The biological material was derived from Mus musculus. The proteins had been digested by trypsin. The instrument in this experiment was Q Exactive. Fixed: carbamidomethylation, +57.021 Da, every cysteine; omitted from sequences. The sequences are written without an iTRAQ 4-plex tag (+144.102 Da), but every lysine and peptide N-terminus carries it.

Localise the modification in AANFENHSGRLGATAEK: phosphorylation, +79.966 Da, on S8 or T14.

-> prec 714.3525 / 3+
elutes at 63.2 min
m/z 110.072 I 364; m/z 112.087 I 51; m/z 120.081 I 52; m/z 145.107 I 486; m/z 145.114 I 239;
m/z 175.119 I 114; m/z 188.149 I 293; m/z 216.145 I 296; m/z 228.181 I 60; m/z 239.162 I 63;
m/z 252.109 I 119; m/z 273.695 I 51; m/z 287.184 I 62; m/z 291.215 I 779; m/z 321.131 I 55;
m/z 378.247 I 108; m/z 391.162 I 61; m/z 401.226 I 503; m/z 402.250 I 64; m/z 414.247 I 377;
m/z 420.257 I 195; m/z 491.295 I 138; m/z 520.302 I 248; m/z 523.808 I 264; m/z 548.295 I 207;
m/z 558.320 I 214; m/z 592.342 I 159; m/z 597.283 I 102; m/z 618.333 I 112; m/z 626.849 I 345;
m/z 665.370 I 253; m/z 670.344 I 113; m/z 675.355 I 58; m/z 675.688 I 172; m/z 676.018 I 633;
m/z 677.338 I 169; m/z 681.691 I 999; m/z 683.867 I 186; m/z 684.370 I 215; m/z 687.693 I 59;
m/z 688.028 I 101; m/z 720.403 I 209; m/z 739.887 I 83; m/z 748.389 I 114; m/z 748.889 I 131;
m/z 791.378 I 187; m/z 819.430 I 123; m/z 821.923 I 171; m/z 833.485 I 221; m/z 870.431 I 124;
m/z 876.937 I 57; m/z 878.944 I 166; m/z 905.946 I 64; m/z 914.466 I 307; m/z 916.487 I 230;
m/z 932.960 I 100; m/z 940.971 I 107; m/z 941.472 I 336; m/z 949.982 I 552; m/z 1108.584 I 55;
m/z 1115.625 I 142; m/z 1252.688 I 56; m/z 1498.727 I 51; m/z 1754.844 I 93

S8 is the site: AANFENHS(ph)GRLGATAEK. It is S8, and not T14, that fits y(9) 2+ at 523.808, y(6) at 720.403 and y(7) at 833.485.

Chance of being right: 0.99
What each peak is: 110.072 (imm(H)), 112.087 (imm(R-NH3)), 120.081 (imm(F)), 188.149 (a(1)), 216.145 (b(1)), 252.109 (int NH), 287.184 (b(2)), 291.215 (y(1)), 391.162 (int NFE), 401.226 (b(3)), 402.250 (y(2)-H2O), 420.257 (y(2)), 491.295 (y(3)), 520.302 (a(4)), 523.808 (y(9) 2+), 548.295 (b(4)), 558.320 (y(10)-H3PO4 2+), 592.342 (y(4)), 626.849 (y(11)-H3PO4 2+), 677.338 (b(5)), 681.691 (p-H3PO4 3+), 683.867 (y(12)-H3PO4 2+), 684.370 (y(12)-H3PO4 2+ isotope), 720.403 (y(6)), 748.389 (y(13)-H3PO4 2+), 748.889 (y(13)-H3PO4 2+ isotope), 791.378 (b(6)), 821.923 (y(14)-H3PO4 2+), 833.485 (y(7)), 876.937 (b(16)-H3PO4 2+), 878.944 (y(15)-H3PO4 2+), 914.466 (y(16)-H3PO4 2+), 1115.625 (y(10)-H3PO4), 1252.688 (y(11)-H3PO4)